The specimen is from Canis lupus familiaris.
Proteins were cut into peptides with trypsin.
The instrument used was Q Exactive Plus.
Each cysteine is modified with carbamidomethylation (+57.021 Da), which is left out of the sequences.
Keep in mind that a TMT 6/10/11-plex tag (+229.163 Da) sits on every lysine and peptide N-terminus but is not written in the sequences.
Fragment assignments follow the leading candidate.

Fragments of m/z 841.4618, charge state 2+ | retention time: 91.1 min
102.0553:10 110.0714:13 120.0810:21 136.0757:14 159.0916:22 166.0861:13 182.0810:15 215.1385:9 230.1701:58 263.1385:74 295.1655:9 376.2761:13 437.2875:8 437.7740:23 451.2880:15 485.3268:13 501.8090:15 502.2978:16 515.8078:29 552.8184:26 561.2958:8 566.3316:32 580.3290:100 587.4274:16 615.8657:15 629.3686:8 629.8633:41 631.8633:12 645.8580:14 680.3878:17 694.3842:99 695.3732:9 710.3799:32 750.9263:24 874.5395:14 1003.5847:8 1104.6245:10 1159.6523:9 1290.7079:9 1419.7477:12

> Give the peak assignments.
y1 = 182.0810; y2 = 295.1655; b1 = 587.4274; b4++ = 515.8078; b5 = 1159.6523; b5++ = 580.3290; b6++ = 629.8633; b7++ = 694.3842; b8++ = 750.9263; immonium E = 102.0553; immonium Y = 136.0757; immonium W = 159.0916; tag ion = 230.1701

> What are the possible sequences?
1) KWQEEVELY, 99%